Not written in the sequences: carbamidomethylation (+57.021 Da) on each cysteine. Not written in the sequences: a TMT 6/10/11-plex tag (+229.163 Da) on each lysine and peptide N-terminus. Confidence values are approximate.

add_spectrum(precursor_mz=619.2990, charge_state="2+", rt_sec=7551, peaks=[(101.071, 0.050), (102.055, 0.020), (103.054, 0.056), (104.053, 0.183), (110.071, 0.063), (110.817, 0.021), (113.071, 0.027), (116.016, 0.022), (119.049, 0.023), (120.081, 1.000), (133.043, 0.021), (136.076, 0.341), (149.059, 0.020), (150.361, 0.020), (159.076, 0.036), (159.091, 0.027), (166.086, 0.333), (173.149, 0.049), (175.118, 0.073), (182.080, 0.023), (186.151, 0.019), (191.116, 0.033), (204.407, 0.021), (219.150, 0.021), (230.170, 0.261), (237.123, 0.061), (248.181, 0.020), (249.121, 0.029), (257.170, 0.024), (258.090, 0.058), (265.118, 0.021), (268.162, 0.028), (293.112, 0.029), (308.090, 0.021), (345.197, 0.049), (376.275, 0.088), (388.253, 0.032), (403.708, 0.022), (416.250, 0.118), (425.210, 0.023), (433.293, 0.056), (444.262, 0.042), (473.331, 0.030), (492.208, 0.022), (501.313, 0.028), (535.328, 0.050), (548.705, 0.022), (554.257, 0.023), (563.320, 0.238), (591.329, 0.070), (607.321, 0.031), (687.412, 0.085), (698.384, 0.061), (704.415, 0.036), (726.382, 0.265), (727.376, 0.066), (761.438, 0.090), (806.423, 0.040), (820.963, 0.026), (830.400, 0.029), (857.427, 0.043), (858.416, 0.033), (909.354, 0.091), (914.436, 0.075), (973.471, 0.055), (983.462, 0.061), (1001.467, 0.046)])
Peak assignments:
- 104.053: Imm-M
- 120.081: Imm-F
- 136.076: Imm-Y
- 159.076: internal SA
- 159.091: Imm-W
- 166.086: y1
- 230.170: tag ion
- 237.123: y2
- 388.253: a1
- 416.250: b1
- 535.328: a2
- 563.320: b2
- 698.384: a3
- 726.382: b3
- 857.427: b4
- 914.436: b5
- 983.462: b6-H2O
- 1001.467: b6
ID: WFYMGSAF
Assignment confidence: 99%
Modifications: only the fixed ones | Formula: C59[13C]4H81N10[15N]O13S | Matched intensity: 63% | Bond coverage: 7 of 7 | Residues whose order the peaks leave open: none

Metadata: Biological source: Canis lupus familiaris. Sample conditions: material: cerebrospinal fluid. Enzymatic digestion was performed using trypsin. Acquisition was done on Q Exactive Plus.